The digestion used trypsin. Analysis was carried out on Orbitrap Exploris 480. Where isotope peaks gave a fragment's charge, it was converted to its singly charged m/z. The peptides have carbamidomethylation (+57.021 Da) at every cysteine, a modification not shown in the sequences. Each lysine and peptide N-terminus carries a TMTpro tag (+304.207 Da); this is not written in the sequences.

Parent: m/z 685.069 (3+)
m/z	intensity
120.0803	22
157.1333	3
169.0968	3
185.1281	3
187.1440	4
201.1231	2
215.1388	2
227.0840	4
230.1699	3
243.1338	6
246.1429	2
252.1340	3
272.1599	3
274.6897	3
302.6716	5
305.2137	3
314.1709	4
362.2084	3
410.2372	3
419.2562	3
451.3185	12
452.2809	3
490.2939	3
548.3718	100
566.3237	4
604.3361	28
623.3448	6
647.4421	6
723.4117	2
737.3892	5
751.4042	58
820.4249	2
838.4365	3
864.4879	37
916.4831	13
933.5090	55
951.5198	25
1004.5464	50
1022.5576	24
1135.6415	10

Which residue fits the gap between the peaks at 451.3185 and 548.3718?
The gap comes to 97.0533. The residue that fits is proline (P), residue mass 97.0528.

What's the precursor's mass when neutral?
First m/z − 1.00728, then × 3: 2052.185 Da.

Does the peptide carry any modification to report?
No, nothing to report.

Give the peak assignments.
120.0803 = imm F; 157.1333 = internal AL-CO; 185.1281 = internal AL; 201.1231 = internal LS; 215.1388 = internal LE-CO; 243.1338 = internal LE; 272.1599 = internal LSA; 274.6897 = y(2)²⁺; 305.2137 = whole tag; 314.1709 = internal ALE; 419.2562 = b(1); 451.3185 = y(1); 490.2939 = b(2); 548.3718 = y(2); 604.3361 = b(3); 647.4421 = y(3); 723.4117 = a(4); 751.4042 = b(4); 864.4879 = b(5); 933.5090 = b(6)-H2O; 951.5198 = b(6); 1004.5464 = b(7)-H2O; 1022.5576 = b(7); 1135.6415 = b(8)

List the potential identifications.
NANFLSALEAAVPK
Match confidence: very high

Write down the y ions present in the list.
y1, y2 and y3.

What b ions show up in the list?
b1, b2, b3, b4, b5, b6, b7 and b8.

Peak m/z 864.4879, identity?
The peak at m/z 864.4879 is the ion b(5), which here means the first 5 residues (NANFL), charge 1+.

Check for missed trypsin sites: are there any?
Count: 0.